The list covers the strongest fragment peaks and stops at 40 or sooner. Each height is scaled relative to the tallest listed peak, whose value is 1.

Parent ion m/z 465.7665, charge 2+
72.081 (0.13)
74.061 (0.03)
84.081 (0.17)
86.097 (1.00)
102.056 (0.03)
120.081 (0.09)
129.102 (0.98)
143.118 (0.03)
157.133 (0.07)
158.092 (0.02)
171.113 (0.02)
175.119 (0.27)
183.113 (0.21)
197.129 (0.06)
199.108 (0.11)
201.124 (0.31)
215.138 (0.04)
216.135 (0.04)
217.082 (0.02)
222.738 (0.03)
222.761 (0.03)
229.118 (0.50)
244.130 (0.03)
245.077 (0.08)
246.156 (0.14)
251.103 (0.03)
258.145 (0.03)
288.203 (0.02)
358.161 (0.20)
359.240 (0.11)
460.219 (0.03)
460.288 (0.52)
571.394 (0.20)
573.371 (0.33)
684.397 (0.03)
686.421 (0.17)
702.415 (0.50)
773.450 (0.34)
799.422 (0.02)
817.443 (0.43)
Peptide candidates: {"LDELTLAR": "99%"}
Modified residues: none | Elemental formula: C40H71N11O14 | Theoretical neutral mass: 929.5182 Da | Share of listed intensity explained: 62% | Bond coverage: 7 of 7 | Order not fixed by the main ion series: none
Fragment matches:
| m/z | ion |
|---|---|
| 86.097 | imm(L/I) |
| 460.288 | y4 |
| 702.415 | y6 |
| 229.118 | b2 |
| 817.443 | y7 |
| 573.371 | y5 |
| 201.124 | a2 |
| 175.119 | y1 |
| 358.161 | b3 |
| 246.156 | y2 |
| 359.240 | y3 |
| 245.077 | internal-DE |
| 197.129 | internal-LT-H2O |
| 215.138 | internal-LT |
| 102.056 | imm(E) |
| 74.061 | imm(T) |
| 158.092 | y1-NH3 |
| 217.082 | internal-DE-CO |

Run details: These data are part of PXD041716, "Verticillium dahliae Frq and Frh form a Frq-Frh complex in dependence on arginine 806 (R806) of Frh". Organism(s): Verticillium dahliae JR2. Sample conditions: strain: JR2; material: mycelium; medium: simulated xylem medium; time: 2 days; extract: GFP pull-down eluate. The proteins were cleaved with trypsin. Recorded on Q Exactive HF. The peak lists were processed by MaxQuant, which moves fragments of known charge to their 1+ m/z.